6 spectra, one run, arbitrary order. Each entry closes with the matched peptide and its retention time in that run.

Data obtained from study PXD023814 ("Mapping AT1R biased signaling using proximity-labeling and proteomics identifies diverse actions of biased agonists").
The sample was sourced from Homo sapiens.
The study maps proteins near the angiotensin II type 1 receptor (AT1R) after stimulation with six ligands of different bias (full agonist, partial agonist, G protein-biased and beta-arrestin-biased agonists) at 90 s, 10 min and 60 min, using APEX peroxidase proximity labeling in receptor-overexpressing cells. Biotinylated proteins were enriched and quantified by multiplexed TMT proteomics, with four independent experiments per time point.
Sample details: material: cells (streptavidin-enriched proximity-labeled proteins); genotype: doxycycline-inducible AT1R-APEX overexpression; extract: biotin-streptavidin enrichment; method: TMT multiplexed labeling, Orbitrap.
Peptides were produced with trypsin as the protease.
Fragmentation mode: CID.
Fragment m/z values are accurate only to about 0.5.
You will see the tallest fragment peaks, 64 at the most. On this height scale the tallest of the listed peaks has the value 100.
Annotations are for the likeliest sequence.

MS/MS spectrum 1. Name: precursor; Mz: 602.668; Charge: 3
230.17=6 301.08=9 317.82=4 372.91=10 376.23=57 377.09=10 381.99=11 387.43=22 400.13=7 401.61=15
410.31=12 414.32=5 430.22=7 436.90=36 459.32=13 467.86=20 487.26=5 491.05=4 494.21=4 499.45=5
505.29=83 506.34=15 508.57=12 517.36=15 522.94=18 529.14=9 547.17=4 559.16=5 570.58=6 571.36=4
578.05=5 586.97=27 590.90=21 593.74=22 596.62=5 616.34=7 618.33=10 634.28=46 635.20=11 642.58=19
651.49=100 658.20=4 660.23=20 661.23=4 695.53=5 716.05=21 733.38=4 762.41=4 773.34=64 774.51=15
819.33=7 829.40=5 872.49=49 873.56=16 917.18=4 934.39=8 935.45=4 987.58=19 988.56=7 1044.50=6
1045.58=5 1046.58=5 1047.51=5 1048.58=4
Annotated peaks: 376.23 y1, 505.29 y2, 634.28 y3, 317.82 y3^2, 762.41 y4, 819.33 y5, 410.31 y5^2, 934.39 y6, 467.86 y6^2, 517.36 y7^2, 547.17 b3, 660.23 b4, 773.34 b5, 387.43 b5^2, 872.49 b6, 436.90 b6^2, 987.58 b7, 494.21 b7^2, 1044.50 b8, 522.94 b8^2, 586.97 b9^2, 651.49 b10^2, 716.05 b11^2, 487.26 y2-H2O, 616.34 y3-H2O, 400.13 b2-H2O, 529.14 b3-H2O, 642.58 b10-H2O^2, 377.09 y1 M+1, 506.34 y2 M+1, 635.20 y3 M+1, 661.23 b4 M+1, 774.51 b5 M+1, 873.56 b6 M+1, 935.45 y6 M+1, 988.56 b7 M+1, 1045.58 b8 M+1
Ranked matches:
1. (+229.16)-TSELIVDGQEEK(+229.16) (high)
RT: 23.5 min

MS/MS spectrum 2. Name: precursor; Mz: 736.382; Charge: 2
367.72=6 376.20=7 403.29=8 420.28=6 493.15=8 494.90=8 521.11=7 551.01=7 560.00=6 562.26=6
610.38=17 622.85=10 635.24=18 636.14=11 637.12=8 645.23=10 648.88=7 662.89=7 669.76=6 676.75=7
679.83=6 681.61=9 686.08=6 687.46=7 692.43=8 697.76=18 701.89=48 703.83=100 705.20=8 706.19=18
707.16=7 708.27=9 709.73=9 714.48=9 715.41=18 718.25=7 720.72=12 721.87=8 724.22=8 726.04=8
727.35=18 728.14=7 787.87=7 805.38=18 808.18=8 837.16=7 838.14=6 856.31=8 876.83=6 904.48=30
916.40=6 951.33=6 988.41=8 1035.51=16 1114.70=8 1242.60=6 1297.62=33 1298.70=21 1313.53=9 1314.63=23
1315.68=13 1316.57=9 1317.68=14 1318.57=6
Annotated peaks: 951.33 y8, 521.11 b3, 635.24 b4, 805.38 b6, 904.48 b7, 1035.51 b8, 1297.62 b10, 727.35 prec-H2O^2, 1298.70 b10 M+1
Ranked matches:
1. (+229.16)-GAYNVAVMFDR (high)
RT: 42.7 min

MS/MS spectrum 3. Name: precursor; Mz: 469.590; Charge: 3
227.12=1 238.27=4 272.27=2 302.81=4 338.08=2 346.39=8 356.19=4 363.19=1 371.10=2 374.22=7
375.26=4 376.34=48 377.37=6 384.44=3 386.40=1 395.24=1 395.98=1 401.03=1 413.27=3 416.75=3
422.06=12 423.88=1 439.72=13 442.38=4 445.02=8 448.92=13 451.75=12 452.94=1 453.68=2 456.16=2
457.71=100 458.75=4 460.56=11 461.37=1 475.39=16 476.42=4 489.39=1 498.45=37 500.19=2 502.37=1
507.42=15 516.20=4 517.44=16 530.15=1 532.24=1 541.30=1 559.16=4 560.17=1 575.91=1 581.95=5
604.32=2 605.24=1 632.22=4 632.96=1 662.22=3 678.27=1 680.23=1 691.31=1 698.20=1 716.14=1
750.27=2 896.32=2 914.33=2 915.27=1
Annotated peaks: 376.34 y1, 475.39 y2, 238.27 y2^2, 604.32 y3, 302.81 y3^2, 439.72 y6^2, 517.44 y8^2, 581.95 y9^2, 374.22 b3, 516.20 b10^2, 356.19 b3-H2O, 457.71 b9-H2O^2, 507.42 b10-H2O^2, 377.37 y1 M+1, 476.42 y2 M+1
Ranked matches:
1. (+42.01)-TTEVGSVSEVK(+229.16) (high)
RT: 20.7 min

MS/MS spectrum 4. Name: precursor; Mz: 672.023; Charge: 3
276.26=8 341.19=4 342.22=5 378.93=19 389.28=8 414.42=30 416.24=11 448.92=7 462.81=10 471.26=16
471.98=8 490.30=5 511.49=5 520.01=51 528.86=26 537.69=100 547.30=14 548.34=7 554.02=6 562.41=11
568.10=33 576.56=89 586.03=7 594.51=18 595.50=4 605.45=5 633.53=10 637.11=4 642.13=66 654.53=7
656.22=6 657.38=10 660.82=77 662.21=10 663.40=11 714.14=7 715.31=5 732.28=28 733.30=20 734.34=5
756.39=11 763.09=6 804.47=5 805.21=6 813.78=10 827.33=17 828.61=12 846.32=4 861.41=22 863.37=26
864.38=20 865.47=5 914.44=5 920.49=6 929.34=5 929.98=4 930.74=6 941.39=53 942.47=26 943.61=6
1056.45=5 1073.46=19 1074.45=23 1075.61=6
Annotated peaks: 389.28 y3, 490.30 y4, 547.30 y5, 732.28 y7, 863.37 y8, 1073.46 y10, 537.69 y10^2, 594.51 y11^2, 416.24 b2, 756.39 b5, 827.33 b6, 941.39 b7, 471.26 b7^2, 520.01 b8^2, 576.56 b9^2, 642.13 b10^2, 813.78 b14^2, 920.49 b16^2, 846.32 y8-NH3, 1056.45 y10-NH3, 804.47 b14-H2O^2, 942.47 b7 M+1
Ranked matches:
1. (+229.16)-VSPQDANPLMANGTLTR (high)
RT: 39.1 min

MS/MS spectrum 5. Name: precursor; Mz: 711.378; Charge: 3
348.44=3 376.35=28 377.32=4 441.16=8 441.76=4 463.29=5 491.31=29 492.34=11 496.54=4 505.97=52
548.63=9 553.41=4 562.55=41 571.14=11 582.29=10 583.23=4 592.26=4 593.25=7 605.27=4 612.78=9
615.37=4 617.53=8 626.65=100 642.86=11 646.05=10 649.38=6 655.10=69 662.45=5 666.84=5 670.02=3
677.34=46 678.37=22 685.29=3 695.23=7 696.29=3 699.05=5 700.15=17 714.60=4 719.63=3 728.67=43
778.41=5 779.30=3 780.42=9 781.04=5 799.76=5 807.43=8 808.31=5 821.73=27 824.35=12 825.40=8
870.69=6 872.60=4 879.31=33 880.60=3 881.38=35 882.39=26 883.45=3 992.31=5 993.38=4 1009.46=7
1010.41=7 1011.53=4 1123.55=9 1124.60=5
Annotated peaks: 376.35 y1, 491.31 y2, 677.34 y3, 824.35 y4, 1009.46 y6, 582.29 b3, 1010.41 b7, 505.97 b7^2, 1123.55 b8, 562.55 b8^2, 655.10 b10^2, 728.67 b11^2, 821.73 b12^2, 879.31 b13^2, 807.43 y4-NH3, 646.05 b10-H2O^2, 626.65 y8^2 or b9^2, 881.38 y5 or b6, 377.32 y1 M+1, 492.34 y2 M+1, 583.23 b3 M+1, 808.31 y4-NH3 M+1, 825.40 y4 M+1, 1011.53 b7 M+1, 1124.60 b8 M+1
Ranked matches:
1. (+229.16)-SQHLGEELQGFWDK(+229.16) (high)
RT: 56.1 min

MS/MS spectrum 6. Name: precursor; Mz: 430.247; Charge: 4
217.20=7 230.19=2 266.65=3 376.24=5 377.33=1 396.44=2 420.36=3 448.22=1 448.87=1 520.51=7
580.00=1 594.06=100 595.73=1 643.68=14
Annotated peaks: 376.24 y1, 217.20 y2^2, 266.65 y3^2, 520.51 b7^2, 594.06 b8^2, 643.68 b9^2, 420.36 a2, 377.33 y1 M+1
Ranked matches:
1. (+229.16)-AFHPDLEFVGK(+229.16) (high)
RT: 51.3 min